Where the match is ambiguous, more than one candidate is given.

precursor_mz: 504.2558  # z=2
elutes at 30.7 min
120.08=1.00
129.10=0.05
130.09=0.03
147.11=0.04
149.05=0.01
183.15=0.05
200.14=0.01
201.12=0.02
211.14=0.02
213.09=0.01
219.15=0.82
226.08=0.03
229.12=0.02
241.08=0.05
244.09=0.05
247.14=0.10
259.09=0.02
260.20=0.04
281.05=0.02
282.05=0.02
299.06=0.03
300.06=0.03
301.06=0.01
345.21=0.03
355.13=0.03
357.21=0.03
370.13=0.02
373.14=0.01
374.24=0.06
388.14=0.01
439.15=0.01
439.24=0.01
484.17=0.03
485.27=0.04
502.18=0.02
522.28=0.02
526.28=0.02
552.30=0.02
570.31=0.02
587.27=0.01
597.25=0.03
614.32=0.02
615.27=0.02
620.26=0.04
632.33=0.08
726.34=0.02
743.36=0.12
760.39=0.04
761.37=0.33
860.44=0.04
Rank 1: FVEEQ[Deamidated]NLK
Chance of being right: 0.98
Molecular formula: C45H70N10O16
Precursor mass error: -0.1 ppm
Share of listed intensity explained: 85%
Backbone bonds with an ion: 6 of 7
Fragment matches:
120.08=1.00 immonium F
129.10=0.05 y1-H2O
130.09=0.03 y1-NH3
147.11=0.04 y1
149.05=0.01 ?
183.15=0.05 ?
200.14=0.01 ?
201.12=0.02 int(VE-CO)
211.14=0.02 ?
213.09=0.01 ?
219.15=0.82 a2
226.08=0.03 ?
229.12=0.02 int(VE)
241.08=0.05 int(EE-H2O)
244.09=0.05 int(Q[Deamidated]N)
247.14=0.10 b2
259.09=0.02 int(EE)
260.20=0.04 y2
281.05=0.02 ?
282.05=0.02 ?
299.06=0.03 ?
300.06=0.03 ?
301.06=0.01 ?
345.21=0.03 ?
355.13=0.03 int(EQ[Deamidated]N-H2O)
357.21=0.03 y3-NH3
370.13=0.02 int(EEQ[Deamidated]-H2O)
373.14=0.01 int(EQ[Deamidated]N)
374.24=0.06 y3
388.14=0.01 int(EEQ[Deamidated])
439.15=0.01 ?
439.24=0.01 ?
484.17=0.03 ?
485.27=0.04 y4-H2O
502.18=0.02 int(EEQ[Deamidated]N)
522.28=0.02 ?
526.28=0.02 ?
552.30=0.02 ?
570.31=0.02 ?
587.27=0.01 ?
597.25=0.03 ?
614.32=0.02 y5-H2O
615.27=0.02 ?
620.26=0.04 ?
632.33=0.08 y5
726.34=0.02 ?
743.36=0.12 y6-H2O
760.39=0.04 ?
761.37=0.33 y6
860.44=0.04 y7

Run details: Sample from Homo sapiens. Proteins were digested with trypsin. Note that fragmentation was by HCD.